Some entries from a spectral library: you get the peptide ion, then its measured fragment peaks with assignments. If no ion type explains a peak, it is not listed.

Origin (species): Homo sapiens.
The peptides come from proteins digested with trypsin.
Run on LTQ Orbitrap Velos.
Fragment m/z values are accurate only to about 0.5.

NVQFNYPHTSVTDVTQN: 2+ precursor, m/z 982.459
342.07: 110 b3+
362.10: 201 y3+
489.16: 97 b4+
603.17: 120 b5+
677.18: 190 y6+
749.22: 312 b6-NH3+
750.11: 150 b6-NH3+ isotope
766.22: 433 b6+
767.22: 196 b6+ isotope
875.99: 999 y15++
916.29: 626 b16++ or y16-H2O++
925.54: 105 y16++
1101.36: 112 y10+ or b9+
1181.38: 130 y11-NH3+
1188.35: 136 b10+
1198.41: 918 y11+
1199.38: 573 y11+ isotope
1287.45: 351 b11+
1288.43: 217 b11+ isotope
1361.47: 339 y12+
1362.43: 280 y12+ isotope
1388.55: 148 b12+
1389.48: 137 b12+ isotope
1475.54: 259 y13+
1476.63: 136 y13+ isotope
1503.54: 143 b13+
1504.57: 111 b13+ isotope
1602.64: 727 b14+
1603.61: 546 b14+ isotope
1622.63: 259 y14+
1623.58: 199 y14+ isotope
1703.65: 265 b15+
1704.62: 270 b15+ isotope
Certainty: 99%